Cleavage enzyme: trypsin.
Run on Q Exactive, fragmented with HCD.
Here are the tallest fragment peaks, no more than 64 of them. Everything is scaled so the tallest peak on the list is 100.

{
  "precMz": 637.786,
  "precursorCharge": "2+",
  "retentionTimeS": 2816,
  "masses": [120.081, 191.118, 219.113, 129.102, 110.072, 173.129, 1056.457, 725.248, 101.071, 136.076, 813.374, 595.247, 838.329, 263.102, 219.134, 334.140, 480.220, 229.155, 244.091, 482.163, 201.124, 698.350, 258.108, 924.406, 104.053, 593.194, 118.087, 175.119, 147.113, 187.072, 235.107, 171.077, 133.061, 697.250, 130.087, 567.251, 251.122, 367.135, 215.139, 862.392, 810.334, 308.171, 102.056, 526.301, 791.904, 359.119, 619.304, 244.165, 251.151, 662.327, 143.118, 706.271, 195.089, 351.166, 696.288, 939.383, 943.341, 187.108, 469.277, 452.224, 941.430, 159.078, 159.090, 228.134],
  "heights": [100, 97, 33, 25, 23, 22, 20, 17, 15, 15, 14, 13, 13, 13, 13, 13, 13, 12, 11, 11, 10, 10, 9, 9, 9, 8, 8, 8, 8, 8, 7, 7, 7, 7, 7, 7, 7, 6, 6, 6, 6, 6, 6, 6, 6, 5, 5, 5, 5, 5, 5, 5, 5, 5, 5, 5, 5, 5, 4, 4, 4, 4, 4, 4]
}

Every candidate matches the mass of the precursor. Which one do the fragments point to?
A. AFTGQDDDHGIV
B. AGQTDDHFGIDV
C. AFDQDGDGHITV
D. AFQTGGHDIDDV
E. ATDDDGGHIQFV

AFDQDGDGHITV, listed as C.

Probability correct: 99%
Fragment assignments: {"118.087": "y1", "219.134": "y2", "469.277": "y4", "526.301": "y5", "698.350": "y7", "813.374": "y8", "941.430": "y9", "219.113": "b2", "334.140": "b3", "201.124": "y2-18", "924.406": "y9-17", "191.118": "a2", "195.089": "int GH", "215.139": "int IT", "235.107": "int FD-28", "244.091": "int DQ", "251.151": "int HI", "263.102": "int FD", "308.171": "int GHI", "359.119": "int DQD", "367.135": "int GDGH", "101.071": "immonium Q", "110.072": "immonium H", "120.081": "immonium F"}